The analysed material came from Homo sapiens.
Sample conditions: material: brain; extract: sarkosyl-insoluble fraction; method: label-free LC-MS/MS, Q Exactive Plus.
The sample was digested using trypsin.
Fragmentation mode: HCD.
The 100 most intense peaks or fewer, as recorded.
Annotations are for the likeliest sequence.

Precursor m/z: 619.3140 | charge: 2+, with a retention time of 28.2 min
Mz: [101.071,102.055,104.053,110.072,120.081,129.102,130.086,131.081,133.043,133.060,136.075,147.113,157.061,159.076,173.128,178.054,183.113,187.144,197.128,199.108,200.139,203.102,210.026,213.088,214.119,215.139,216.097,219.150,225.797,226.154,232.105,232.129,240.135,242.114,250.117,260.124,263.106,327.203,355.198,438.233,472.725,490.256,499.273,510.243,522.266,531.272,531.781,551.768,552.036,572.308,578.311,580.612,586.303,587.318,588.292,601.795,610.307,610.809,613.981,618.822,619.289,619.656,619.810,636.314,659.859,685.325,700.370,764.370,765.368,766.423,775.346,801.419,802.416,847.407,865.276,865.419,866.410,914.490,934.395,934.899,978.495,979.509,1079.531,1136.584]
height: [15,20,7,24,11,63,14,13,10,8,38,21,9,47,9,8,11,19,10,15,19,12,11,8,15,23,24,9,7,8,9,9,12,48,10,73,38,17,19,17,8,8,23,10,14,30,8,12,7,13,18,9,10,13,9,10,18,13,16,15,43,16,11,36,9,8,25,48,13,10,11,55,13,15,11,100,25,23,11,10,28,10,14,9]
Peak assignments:
| m/z | ion |
|---|---|
| 101.07 | Q immonium |
| 104.05 | M immonium |
| 131.08 | a2 |
| 159.08 | b2 |
| 232.13 | a3 |
| 242.11 | b3-H2O |
| 260.12 | b3 |
| 355.20 | b4-H2O |
| 510.24 | b9++ |
| 522.27 | y4 |
| 531.27 | y9-H2O++ |
| 551.77 | b10-H2O++ |
| 587.32 | prec-CH4SO++ |
| 610.31 | prec-H2O++ |
| 610.81 | prec-H2O++ M+1 |
| 636.31 | y5 |
| 700.37 | y6-CH4SO |
| 764.37 | y6 |
| 765.37 | y6 M+1 |
| 801.42 | y7-CH4SO |
| 802.42 | y7-CH4SO M+1 |
| 847.41 | y7-H2O |
| 865.42 | y7 |
| 978.50 | y8 |
| 1079.53 | y9 |
| 1136.58 | y10 |
Assignment: TGTLTQNRM(ox)TV
Confidence: 0.99
Modifications: oxidation on M9 | Formula: C49H88N16O19S | Matched intensity: 44% | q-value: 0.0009 | Observed mass: 1236.613 Da | Order not shown by the fragments: R8-M9, T10-V11